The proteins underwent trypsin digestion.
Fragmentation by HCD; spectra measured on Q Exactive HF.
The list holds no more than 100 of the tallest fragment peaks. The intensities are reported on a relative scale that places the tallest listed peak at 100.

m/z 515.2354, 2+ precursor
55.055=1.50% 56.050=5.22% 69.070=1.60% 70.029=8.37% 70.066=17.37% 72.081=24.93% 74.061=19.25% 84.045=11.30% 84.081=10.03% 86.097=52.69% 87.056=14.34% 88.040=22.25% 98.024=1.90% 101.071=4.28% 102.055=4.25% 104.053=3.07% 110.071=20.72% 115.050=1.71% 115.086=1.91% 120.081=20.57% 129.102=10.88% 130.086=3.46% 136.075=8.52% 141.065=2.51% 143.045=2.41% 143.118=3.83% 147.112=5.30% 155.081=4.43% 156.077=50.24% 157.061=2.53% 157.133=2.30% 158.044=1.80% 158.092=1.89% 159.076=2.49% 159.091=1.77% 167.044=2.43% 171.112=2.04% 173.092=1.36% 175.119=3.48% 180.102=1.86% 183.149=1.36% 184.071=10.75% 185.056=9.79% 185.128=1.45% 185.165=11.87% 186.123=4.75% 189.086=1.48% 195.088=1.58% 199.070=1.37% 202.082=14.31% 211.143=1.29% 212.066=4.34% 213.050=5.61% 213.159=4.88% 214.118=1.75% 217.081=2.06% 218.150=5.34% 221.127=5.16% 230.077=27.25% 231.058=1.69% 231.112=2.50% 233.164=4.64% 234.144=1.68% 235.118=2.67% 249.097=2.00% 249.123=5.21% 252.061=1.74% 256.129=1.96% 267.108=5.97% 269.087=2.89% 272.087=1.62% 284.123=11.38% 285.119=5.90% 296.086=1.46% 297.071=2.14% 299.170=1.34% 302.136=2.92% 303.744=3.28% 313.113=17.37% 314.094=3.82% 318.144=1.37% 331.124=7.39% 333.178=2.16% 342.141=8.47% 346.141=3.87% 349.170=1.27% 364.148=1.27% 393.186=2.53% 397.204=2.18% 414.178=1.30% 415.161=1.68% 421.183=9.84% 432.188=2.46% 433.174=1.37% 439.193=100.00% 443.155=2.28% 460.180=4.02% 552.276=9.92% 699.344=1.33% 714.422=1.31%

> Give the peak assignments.
70.066 [imm(P)] | 74.061 [imm(T)] | 84.045 [imm(E-H2O)] | 86.097 [imm(L/I)] | 87.056 [a1] | 88.040 [imm(D)] | 102.055 [imm(E)] | 110.071 [imm(H)] | 120.081 [imm(F)] | 155.081 [internal-PG] | 156.077 [y1] | 183.149 [internal-IP-CO] | 189.086 [internal-DT-CO] | 199.070 [internal-DT-H2O] | 202.082 [a2] | 211.143 [internal-IP] | 212.066 [b2-H2O] | 213.050 [b2-NH3] | 217.081 [internal-DT] | 221.127 [internal-TF-CO] | 230.077 [b2] | 231.112 [internal-TF-H2O] | 249.123 [internal-TF] | 267.108 [y2-H2O] | 284.123 [internal-PGE] | 285.119 [y2] | 313.113 [b3-H2O] | 314.094 [b3-NH3] | 331.124 [b3] | 342.141 [y3] | 346.141 [internal-DTF-H2O] | 364.148 [internal-DTF] | 397.204 [internal-IPGE] | 421.183 [y4-H2O] | 439.193 [y4] | 460.180 [b4-H2O] | 552.276 [y5] | 699.344 [y6]

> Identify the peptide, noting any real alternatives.
NDTFIPGEH
Probability: 0.99

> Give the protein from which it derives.
HD superfamily phosphohydrolase (YdhJ) (R53137_KAKDMLNK_01321, A0ABM9MZJ2), residues 440 to 448 (shared; other genes: 1).

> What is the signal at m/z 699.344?
The identity of the m/z 699.344 peak is y6: the last 6 residues (FIPGEH), charge 1+.

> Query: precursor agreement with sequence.
Expected m/z 515.2354; deviation -0.1 ppm.

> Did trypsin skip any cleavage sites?
No missed cleavages.